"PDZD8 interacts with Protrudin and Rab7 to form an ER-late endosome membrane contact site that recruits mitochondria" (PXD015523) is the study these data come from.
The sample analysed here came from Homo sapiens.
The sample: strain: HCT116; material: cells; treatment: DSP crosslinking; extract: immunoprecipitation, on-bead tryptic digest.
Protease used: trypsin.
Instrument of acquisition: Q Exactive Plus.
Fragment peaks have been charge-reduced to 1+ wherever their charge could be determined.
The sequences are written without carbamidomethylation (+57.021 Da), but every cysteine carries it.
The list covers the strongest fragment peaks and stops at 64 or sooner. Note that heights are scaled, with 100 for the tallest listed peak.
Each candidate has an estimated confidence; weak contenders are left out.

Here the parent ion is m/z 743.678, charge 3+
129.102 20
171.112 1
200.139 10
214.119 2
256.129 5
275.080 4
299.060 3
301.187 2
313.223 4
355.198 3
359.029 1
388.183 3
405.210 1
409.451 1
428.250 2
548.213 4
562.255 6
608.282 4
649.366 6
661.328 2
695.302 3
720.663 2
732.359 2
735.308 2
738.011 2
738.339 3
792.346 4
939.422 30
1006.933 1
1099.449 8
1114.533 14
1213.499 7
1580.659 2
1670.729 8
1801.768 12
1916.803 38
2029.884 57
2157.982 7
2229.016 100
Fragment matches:
  649.366 y5
  1670.729 y14
  1801.768 y15
  1916.803 y16
  2029.884 y17
  2157.982 y18
  200.139 b2
  313.223 b3
  428.250 b4
  1580.659 b14
  1006.933 y17-NH3++
  2229.016 parent
Proposed sequence: AKIDMSSNNGCMRDPTLYR
Match confidence: 90%
Runners-up: none in contention
Monoisotopic mass: 2228.0136 Da | Backbone bonds with an ion: 6 of 18 | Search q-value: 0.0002 | Species: Homo sapiens | Precursor neutral mass: 2228.012 Da | Residues whose order the peaks leave open: S6-D14, P15-R19